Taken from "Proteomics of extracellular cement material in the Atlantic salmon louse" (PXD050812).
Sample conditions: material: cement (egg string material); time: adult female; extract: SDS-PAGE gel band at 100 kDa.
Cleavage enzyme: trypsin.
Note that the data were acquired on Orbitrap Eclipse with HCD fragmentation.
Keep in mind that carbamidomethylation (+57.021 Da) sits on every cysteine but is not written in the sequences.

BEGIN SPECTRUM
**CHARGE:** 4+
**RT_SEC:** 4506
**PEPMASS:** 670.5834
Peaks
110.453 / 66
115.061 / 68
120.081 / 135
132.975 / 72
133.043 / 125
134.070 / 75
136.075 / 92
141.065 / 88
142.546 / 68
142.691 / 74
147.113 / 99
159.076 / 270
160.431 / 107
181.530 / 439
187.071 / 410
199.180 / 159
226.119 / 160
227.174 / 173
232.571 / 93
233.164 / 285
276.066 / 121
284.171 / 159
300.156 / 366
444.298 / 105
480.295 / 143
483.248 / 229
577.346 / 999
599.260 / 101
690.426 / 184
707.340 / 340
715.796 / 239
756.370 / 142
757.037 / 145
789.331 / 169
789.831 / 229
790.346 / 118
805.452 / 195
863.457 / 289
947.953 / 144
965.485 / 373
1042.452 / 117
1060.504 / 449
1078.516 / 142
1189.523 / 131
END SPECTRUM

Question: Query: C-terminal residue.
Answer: It is lysine (K).

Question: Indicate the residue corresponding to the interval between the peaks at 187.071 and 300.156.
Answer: They sit 113.085 apart, and that matches leucine or isoleucine (L/I) (residue mass 113.084).

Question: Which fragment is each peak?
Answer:
- y1 +K, 147.113
- y2 +H, 284.171
- y4 +PV, 480.295
- y5 +P, 577.346
- y6 +L, 690.426
- y7 +D, 805.452
- y8 +C, 965.485
- y8++, 483.248
- y15++, 947.953
- y17++ +PQ, 1060.504
- y17+++, 707.340
- y18+++ +F, 756.370
- b2 +DA, 187.071
- b3 +I, 300.156
- a2, 159.076
- internal II-CO, 199.180
- internal PQ, 226.119
- internal II, 227.174
- internal CD, 276.066
- immonium F, 120.081
- immonium C(cam), 133.043

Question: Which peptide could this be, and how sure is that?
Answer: DAIIFPQWKEEEDICDLPPVHK
Confidence: very strong

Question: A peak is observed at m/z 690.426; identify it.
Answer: What appears at m/z 690.426 is y6, namely the last 6 residues (LPPVHK), charge 1+.